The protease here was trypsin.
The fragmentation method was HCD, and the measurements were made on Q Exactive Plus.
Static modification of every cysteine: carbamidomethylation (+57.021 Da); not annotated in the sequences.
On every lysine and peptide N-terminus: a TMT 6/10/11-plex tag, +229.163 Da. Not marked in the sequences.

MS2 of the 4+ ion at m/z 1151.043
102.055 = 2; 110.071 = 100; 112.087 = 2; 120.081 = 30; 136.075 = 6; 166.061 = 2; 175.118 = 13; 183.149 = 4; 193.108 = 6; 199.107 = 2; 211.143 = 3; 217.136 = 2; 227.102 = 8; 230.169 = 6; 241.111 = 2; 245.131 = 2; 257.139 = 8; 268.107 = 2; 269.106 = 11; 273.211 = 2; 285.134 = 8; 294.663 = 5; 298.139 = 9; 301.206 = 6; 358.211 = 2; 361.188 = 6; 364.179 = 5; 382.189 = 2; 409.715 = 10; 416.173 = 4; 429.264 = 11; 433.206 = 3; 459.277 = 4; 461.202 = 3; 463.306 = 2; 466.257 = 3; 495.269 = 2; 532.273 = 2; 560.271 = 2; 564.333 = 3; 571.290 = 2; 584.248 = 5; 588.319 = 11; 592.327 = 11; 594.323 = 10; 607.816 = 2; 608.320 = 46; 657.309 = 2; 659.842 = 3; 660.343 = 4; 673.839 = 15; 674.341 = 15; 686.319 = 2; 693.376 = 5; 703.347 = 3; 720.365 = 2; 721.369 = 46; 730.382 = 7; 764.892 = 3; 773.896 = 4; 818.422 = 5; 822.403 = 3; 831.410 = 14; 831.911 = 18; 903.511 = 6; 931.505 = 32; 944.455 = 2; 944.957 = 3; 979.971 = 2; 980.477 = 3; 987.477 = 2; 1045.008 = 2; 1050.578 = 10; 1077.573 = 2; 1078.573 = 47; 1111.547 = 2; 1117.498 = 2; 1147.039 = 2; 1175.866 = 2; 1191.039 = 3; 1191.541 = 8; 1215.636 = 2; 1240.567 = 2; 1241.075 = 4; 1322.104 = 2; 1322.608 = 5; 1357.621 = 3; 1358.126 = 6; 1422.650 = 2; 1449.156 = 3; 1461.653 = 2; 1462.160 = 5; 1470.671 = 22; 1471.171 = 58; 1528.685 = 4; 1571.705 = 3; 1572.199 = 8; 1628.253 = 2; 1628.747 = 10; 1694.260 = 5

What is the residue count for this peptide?
36 residues long.

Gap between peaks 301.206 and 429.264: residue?
The peaks are 128.058 apart, matching glutamine (Q) with residue mass 128.059.

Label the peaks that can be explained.
| m/z | ion |
|---|---|
| 175.118 | y1 |
| 459.277 | y3 |
| 588.319 | y4 |
| 294.663 | y4(2+) |
| 703.347 | y5 |
| 1117.498 | y18(2+) |
| 1191.039 | y19(2+) |
| 1240.567 | y20(2+) |
| 1322.104 | y21(2+) |
| 1357.621 | y22(2+) |
| 1470.671 | y24(2+) |
| 1571.705 | y26(2+) |
| 1628.253 | y27(2+) |
| 301.206 | b1 |
| 429.264 | b2 |
| 592.327 | b3 |
| 721.369 | b4 |
| 818.422 | b5 |
| 931.505 | b6 |
| 1078.573 | b7 |
| 1215.636 | b8 |
| 608.320 | b8(2+) |
| 673.839 | b9(2+) |
| 730.382 | b10(2+) |
| 773.896 | b11(2+) |
| 831.410 | b12(2+) |
| 944.455 | b14(2+) |
| 979.971 | b15(2+) |
| 571.290 | y4-17 |
| 686.319 | y5-17 |
| 657.309 | y10-17(2+) |
| 1461.653 | y24-18(2+) |
| 1462.160 | y24-17(2+) |
| 764.892 | b11-18(2+) |
| 822.403 | b12-18(2+) |
| 273.211 | a1 |
| 564.333 | a3 |
| 693.376 | a4 |
| 903.511 | a6 |
| 1050.578 | a7 |
| 183.149 | internal PL-28 |
| 199.107 | internal EP-28 |
| 211.143 | internal PL |
| 217.136 | internal ML-28 |
| 227.102 | internal EP |
| 241.111 | internal HM-28 |
| 245.131 | internal ML |
| 257.139 | internal FH-28 |
| 269.106 | internal HM |
| 285.134 | internal FH |
| 298.139 | internal PEA |
| 358.211 | internal PLF |
| 382.189 | internal HML |
| 416.173 | internal FHM |
| 461.202 | internal PEAY |
| 495.269 | internal PLFH |
| 560.271 | internal PEAYV |
| 102.055 | imm E |
| 110.071 | imm H |
| 112.087 | imm R-17 |
| 120.081 | imm F |
| 136.075 | imm Y |
| 230.169 | tag ion |
| 674.341 | b9(2+) 13C |
| 831.911 | b12(2+) 13C |
| 944.957 | b14(2+) 13C |
| 980.477 | b15(2+) 13C |
| 1191.541 | y19(2+) 13C |
| 1241.075 | y20(2+) 13C |
| 1322.608 | y21(2+) 13C |
| 1358.126 | y22(2+) 13C |
| 1471.171 | y24(2+) 13C |
| 1572.199 | y26(2+) 13C |

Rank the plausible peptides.
AQYEPLFHMLSDPEAYVFTCVNQTAEQQELEDEQRR
Chance of being right: 99%

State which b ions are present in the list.
b1, b2, b3, b4, b5, b6, b7, b8, b9, b10, b11, b12, b14 and b15.

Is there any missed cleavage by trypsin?
1 missed: after R35.

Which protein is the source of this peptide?
Phosphatidylinositol 4,5-bisphosphate 3-kinase catalytic subunit delta isoform (Pik3cd, O35904), residues 53 to 88 (not unique: other genes encoding it, 1).